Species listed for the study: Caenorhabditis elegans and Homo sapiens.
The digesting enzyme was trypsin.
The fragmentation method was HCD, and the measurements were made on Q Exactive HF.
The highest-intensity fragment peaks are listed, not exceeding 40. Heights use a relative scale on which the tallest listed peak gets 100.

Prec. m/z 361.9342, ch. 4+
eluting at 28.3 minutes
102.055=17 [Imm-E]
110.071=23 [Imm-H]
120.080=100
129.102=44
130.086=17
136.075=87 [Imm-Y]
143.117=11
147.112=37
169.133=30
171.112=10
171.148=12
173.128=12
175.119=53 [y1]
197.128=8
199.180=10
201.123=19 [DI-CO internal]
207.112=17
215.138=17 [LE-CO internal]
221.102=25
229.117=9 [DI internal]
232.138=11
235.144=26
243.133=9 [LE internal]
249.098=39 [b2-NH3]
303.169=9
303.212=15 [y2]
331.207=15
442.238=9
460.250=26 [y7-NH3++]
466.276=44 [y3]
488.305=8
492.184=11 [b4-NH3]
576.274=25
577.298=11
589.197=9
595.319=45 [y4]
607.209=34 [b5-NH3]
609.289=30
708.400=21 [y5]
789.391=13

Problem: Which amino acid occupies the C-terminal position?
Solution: Arginine, symbol R.

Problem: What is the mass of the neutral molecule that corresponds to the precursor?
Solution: The neutral mass is 1443.708 Da, from (m/z − 1.00728) × 4.

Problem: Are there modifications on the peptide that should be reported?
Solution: No, none.

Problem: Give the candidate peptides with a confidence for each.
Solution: QHNEDILEYKR (confident)

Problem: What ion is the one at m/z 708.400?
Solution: The identity of the m/z 708.400 peak is y5: the last 5 residues (LEYKR), charge 1+.